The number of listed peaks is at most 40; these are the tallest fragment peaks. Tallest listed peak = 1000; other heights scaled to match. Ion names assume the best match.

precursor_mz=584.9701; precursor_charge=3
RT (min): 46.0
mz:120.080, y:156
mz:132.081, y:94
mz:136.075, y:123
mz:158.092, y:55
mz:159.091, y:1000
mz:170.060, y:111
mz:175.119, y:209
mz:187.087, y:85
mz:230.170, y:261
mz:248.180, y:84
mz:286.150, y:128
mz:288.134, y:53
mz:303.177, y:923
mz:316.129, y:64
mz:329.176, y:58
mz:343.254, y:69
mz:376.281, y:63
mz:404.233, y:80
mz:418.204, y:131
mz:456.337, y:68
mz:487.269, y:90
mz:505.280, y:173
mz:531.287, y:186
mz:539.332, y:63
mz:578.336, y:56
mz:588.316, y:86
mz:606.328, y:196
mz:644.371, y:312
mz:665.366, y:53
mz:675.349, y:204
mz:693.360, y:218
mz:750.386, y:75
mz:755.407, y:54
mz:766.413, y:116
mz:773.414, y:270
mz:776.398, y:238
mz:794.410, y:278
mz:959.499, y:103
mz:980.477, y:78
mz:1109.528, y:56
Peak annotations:
mz,ion
159.091,imm. W
303.177,y2
644.371,y5
794.410,b6
773.414,y6
230.170,whole tag
776.398,b6-18
693.360,b5
175.119,y1
606.328,b4
531.287,y4
505.280,b3
418.204,y3
286.150,y2-17
766.413,a6
959.499,y7
487.269,b3-18
588.316,b4-18
404.233,b2
980.477,b7
316.129,int. WE
578.336,a4
1109.528,b8
158.092,y1-17
755.407,y6-18
665.366,a5
288.134,int. TW
Top candidate: [TMT6plex]-SSTTSTWELLDQR, very high, 99%
PTMs: a TMT 6/10/11-plex tag on the N-terminus; Elemental formula: C72[13C]4H122N19[15N]O27; Error: -0.5 ppm; Share of listed intensity explained: 81%; Order taken from the database: S1-S2

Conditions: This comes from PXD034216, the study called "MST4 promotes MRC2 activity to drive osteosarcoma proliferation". Species sampled: Homo sapiens. Conditions of this sample: strain: SaOS-2; material: osteosarcoma cells; tmt mix: MST4 overexpression and empty vector control, three replicates each. Cleaved with trypsin. Instrument: Orbitrap Fusion (fragmentation by HCD).